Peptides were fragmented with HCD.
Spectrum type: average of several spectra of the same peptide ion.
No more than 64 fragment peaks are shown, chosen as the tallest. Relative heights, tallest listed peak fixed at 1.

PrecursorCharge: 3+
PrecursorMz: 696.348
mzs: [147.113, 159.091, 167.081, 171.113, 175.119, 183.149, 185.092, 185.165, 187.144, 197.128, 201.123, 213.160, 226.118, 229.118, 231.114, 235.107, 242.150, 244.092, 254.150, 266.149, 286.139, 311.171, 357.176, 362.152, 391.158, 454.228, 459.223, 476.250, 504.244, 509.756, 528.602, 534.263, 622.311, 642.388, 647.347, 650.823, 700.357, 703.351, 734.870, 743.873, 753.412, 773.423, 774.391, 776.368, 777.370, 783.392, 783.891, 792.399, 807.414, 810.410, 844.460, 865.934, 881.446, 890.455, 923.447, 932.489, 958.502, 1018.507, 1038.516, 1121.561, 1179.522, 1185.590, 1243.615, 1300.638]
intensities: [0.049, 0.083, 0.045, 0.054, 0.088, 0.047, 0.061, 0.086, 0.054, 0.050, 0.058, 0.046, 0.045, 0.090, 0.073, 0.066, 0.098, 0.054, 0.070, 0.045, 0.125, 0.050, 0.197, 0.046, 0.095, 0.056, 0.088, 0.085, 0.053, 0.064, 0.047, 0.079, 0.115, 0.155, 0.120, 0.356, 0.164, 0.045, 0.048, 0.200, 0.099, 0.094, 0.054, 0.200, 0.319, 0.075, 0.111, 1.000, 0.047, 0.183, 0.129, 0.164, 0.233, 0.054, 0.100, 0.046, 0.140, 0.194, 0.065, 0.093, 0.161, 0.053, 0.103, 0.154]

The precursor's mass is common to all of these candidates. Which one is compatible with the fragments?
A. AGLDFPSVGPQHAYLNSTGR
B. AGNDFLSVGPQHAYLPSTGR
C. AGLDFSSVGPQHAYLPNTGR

A. Matching the b and y ions to the spectrum gives 19 for A, 1 for B and 8 for C.

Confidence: very strong
Peak identities: {"y1": 175.119, "y5": 534.263, "y6": 647.347, "y7": 810.410, "y8": 881.446, "y9": 1018.507, "y9^2": 509.756, "y11": 1243.615, "y11^2": 622.311, "y12": 1300.638, "y12^2": 650.823, "y13^2": 700.357, "y14^2": 743.873, "y15^2": 792.399, "y16^2": 865.934, "y17^2": 923.447, "b3": 242.150, "b4": 357.176, "b5": 504.244, "y14-H2O^2": 734.870, "y15-H2O^2": 783.392, "y15-NH3^2": 783.891, "a5": 476.250, "internal-PS-H2O": 167.081, "internal-GL": 171.113, "internal-PS": 185.092, "internal-LD-CO": 201.123, "internal-PQ": 226.118, "internal-LD": 229.118, "internal-AY": 235.107, "internal-VGP": 254.150, "internal-GLD": 286.139}